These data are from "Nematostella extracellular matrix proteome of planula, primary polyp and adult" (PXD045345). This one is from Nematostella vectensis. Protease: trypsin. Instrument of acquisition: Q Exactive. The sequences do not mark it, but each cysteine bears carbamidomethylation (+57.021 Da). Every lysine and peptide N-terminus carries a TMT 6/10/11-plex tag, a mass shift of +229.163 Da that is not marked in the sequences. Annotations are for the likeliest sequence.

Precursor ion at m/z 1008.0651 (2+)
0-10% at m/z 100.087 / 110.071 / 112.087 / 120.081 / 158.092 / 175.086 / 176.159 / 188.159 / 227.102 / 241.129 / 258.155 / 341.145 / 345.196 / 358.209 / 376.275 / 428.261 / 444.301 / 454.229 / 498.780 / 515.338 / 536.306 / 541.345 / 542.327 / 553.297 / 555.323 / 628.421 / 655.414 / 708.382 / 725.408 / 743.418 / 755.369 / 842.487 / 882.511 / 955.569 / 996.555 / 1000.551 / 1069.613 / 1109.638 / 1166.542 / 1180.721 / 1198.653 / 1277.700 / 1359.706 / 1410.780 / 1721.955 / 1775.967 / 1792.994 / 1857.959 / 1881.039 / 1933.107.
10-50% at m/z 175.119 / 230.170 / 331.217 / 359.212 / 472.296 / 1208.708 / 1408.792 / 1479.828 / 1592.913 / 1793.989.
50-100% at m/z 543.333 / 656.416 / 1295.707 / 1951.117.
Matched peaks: 112.087 = R-NH3 immonium; 158.092 = y1-NH3; 175.119 = y1; 227.102 = int(PE); 230.170 = cleaved tag; 258.155 = y2-CH4SO; 331.217 = a1; 341.145 = int(PEN); 359.212 = b1; 428.261 = y4-CH4SO; 444.301 = a2; 454.229 = int(LPEN); 472.296 = b2; 515.338 = a3; 541.345 = y5-CH4SO; 543.333 = b3; 553.297 = int(PENLV); 628.421 = a4; 656.416 = b4; 743.418 = y6-CH4SO; 755.369 = int(PENLVW(+15.99)); 842.487 = y7-CH4SO; 882.511 = b6; 955.569 = y8-CH4SO; 996.555 = b7; 1069.613 = y9-CH4SO; 1109.638 = b8; 1198.653 = y10-CH4SO; 1208.708 = b9; 1295.707 = y11-CH4SO; 1359.706 = y11; 1408.792 = y12-CH4SO; 1410.780 = b10; 1479.828 = y13-CH4SO; 1592.913 = y14-CH4SO
Likeliest peptide: ELALPENLVW(+15.99)IGLM(+15.99)R [0.90]
PTMs: oxidation on W10 and oxidation on M14; Precursor error: +1.6 ppm; Bond coverage: 10 of 14; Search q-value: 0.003; From protein: C-type lectin domain-containing protein (NEMVEDRAFT_v1g66344, A7RGE2); Organism: Nematostella vectensis; Neutral mass: 2014.116 Da